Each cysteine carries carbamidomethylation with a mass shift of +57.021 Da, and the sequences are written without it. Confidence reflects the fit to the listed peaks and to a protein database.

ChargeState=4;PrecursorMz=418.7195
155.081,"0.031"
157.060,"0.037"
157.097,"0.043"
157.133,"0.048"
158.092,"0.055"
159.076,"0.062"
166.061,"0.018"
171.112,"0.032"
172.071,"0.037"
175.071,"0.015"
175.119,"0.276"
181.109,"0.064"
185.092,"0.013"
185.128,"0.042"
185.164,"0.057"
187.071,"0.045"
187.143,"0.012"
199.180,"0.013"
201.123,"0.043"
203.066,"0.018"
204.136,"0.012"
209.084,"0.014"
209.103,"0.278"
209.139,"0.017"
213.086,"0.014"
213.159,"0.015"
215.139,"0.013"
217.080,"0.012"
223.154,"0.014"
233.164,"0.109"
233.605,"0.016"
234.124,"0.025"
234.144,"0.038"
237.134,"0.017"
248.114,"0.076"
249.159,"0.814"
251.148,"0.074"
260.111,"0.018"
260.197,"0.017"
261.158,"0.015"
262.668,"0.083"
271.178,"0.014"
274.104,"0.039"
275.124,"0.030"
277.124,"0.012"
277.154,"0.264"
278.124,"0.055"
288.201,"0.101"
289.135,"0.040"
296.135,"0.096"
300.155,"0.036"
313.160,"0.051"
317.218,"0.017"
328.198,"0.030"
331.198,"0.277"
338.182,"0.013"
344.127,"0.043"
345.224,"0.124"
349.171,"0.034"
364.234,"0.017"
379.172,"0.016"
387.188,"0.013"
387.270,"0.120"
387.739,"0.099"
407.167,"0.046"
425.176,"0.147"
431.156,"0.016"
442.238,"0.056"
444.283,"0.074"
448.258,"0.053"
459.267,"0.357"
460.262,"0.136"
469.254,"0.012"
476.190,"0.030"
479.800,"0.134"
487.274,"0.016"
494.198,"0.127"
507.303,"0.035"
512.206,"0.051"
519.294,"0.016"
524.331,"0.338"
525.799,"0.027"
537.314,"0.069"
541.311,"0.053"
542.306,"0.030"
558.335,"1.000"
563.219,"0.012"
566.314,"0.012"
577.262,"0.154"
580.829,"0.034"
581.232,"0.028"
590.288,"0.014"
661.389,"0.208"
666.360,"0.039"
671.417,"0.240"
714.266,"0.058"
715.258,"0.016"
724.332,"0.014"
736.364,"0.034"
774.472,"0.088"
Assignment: HASESSDALLHHVIR
Probability correct: 99%
Close rivals: none found
Modifications: none | Matched intensity: 39% | Protein: FeS assembly protein SufD (SPO2017, Q5LRV6) | Protein's organism: Ruegeria pomeroyi | Neutral mass: 1670.849 Da | Stretches of unproven order: H1-A2
Ions assigned:
mz,ion
158.092,y1-NH3
175.119,y1
181.109,a2
209.103,b2
262.668,y4++
271.178,y2-NH3
274.104,int SDA
278.124,b3-H2O
288.201,y2
296.135,b3
300.155,int DAL
331.198,y5++
364.234,int LLH
387.188,int SDAL
387.270,y3
387.739,y6++
407.167,b4-H2O
425.176,b4
444.283,y7++
479.800,y8++
487.274,int LHHV
494.198,b5-H2O
507.303,y4-NH3
512.206,b5
524.331,y4
537.314,y9++
580.829,y10++
581.232,b6-H2O
661.389,y5
714.266,b7
774.472,y6
Likely co-fragmented peptide: GNFAMGIK/2 at m/z 419.22, with b2 172.071, y2 260.197, y3 317.218, y4 448.258, y5 519.294, y6 666.360

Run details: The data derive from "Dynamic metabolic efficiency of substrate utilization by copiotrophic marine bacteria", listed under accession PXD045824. Organisms in this study: Alteromonas macleodii and Ruegeria pomeroyi DSS-3. Sample conditions: strain: DSS-3; material: cells; medium: acetate. Proteolysis was carried out with trypsin. The peptides were measured on Orbitrap Fusion.